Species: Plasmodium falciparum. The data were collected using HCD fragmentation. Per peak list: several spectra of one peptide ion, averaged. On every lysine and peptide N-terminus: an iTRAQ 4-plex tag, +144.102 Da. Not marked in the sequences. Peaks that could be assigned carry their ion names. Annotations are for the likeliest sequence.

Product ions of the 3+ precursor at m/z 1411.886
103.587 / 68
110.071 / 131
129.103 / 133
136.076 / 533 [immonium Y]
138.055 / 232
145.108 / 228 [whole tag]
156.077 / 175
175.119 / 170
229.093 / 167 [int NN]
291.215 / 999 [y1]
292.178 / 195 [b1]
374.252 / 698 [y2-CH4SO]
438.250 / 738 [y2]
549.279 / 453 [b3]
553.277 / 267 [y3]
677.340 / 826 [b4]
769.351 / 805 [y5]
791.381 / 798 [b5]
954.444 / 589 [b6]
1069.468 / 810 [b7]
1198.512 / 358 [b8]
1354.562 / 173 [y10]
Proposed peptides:
  FEQQNYDESYM[Oxidation]DDDYEQNEEFNDNNQSEDM[Oxidation]K | 90%
Modified residues: oxidation on M11 and oxidation on M30 | Chemical formula: C169[13C]6H245N43[15N]2O74S2 | Theoretical neutral mass: 4232.6375 Da | Share of listed intensity explained: 90% | Bonds covered: 12 of 30 | Stretches of unproven order: E2-Q3, S9-F21, N22-Q26, S27-E28